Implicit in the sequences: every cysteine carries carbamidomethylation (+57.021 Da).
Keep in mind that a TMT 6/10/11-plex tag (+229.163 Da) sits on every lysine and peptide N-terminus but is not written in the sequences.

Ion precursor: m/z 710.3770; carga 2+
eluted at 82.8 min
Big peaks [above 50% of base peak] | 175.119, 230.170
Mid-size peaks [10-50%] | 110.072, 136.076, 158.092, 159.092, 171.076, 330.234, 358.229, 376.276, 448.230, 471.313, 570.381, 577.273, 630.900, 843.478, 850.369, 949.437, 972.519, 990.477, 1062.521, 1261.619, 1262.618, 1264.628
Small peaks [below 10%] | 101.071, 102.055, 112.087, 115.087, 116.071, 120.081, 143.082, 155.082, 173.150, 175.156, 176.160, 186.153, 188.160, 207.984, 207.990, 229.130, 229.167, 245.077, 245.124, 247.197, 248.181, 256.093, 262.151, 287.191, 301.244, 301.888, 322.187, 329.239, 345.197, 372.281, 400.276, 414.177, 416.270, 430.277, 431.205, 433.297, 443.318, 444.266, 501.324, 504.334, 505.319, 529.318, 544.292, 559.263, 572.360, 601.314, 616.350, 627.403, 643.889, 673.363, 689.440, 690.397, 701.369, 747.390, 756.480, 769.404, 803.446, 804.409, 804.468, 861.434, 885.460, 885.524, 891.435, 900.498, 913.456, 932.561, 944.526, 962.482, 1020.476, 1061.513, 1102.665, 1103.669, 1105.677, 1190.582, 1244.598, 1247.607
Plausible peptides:
- GLESMGGEALAR: very strong, 99%
Modified residues: only the fixed ones
Elemental formula: C56[13C]4H103N16[15N]O20S
Calculated monoisotopic mass: 1418.7391 Da
Share of listed intensity explained: 30%
Bonds covered: 10 of 11
Source protein: Formin-like protein 3 (Fmnl3, Q6ZPF4)
Organism: Mus musculus
Measured neutral mass: 1418.739 Da
Peaks accounted for: 102.055 imm(E), 112.087 imm(R-NH3), 158.092 y1-NH3+, 175.119 y1+, 229.130 y2-NH3+, 230.170 tag ion, 287.191 b1+, 372.281 a2+, 400.276 b2+, 430.277 y4+, 501.324 a3+, 529.318 b3+, 616.350 b4+, 673.363 y7+, 701.369 precursor-H2O++, 747.390 b5+, 804.409 b6+, 861.434 b7+, 891.435 y9+, 962.482 a8+, 990.477 b8+, 1020.476 y10+, 1061.513 b9+

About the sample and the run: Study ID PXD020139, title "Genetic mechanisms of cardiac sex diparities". Origin (species): Mus musculus. Sample details: material: heart; mixed conditions: sexes and strains or genotypes in one TMT set; fraction: 3. The protease here was trypsin. MS2 spectra: HCD, acquired on Q Exactive HF.